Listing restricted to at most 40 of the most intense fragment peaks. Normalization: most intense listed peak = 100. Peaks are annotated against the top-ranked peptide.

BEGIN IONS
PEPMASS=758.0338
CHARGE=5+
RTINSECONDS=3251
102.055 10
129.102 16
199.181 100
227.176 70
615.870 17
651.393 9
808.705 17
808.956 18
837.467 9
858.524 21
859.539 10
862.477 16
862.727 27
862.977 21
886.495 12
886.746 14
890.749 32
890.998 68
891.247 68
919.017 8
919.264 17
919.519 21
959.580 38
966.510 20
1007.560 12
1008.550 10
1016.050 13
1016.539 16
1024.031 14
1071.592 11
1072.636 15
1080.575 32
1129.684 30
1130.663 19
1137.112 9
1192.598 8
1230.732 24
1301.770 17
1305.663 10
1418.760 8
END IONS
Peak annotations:
  858.524 y(7)
  959.580 y(8) +T
  1129.684 y(10) +GL
  1230.732 y(11) +T
  615.870 y(11)++
  1301.770 y(12) +A
  651.393 y(12)++
  1007.560 y(19)++
  227.176 b(2) +IL
  1418.760 b(13)
  129.102 y(1)-H2O
  199.181 a(2)
  102.055 immonium E
Top candidate: ILITDPLHESAVEILKQAGEVEVATGLTVEELKLK (90%)
PTMs: none
Precursor error: +6.6 ppm
Cleavages seen: 8 of 34
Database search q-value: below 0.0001
Protein match: D-3-phosphoglycerate dehydrogenase (serA, Q6LWW6)
Species: Methanococcus maripaludis

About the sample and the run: Organisms in this study: Nitratidesulfovibrio vulgaris str. Hildenborough and Methanococcus maripaludis S2. Experimental condition: treatment: monoculture; material: whole cells; medium: CCMA medium, anaerobic, 37 °C; time: stationary phase. Peptides were produced with trypsin as the protease. Mass spectrometer: Orbitrap Exploris 480. Fragmentation method: HCD.